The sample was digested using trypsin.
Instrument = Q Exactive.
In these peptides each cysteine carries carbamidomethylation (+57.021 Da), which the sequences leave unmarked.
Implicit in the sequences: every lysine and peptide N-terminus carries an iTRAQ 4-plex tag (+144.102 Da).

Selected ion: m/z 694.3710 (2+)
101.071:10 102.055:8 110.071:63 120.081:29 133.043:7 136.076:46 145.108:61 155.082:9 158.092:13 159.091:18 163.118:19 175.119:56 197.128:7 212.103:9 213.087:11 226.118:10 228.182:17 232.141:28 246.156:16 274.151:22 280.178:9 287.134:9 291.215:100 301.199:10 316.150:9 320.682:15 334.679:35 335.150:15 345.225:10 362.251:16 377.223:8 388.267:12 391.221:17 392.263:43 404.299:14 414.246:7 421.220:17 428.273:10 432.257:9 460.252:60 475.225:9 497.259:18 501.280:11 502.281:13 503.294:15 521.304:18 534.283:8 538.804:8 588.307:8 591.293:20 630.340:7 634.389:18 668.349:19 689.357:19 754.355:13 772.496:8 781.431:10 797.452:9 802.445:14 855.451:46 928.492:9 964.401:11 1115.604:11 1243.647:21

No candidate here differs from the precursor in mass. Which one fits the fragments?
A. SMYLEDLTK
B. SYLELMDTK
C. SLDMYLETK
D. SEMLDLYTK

SLDMYLETK (C).

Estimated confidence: 99%
What each peak is:
immonium E: 102.06
immonium Y: 136.08
intact tag: 145.11
b1: 232.14
y1: 291.22
b2: 345.23
y2: 392.26
a3: 432.26
b3: 460.25
y3-H2O: 503.29
y3: 521.30
b4: 591.29
y4: 634.39
b5: 754.36
y5: 797.45
y6: 928.49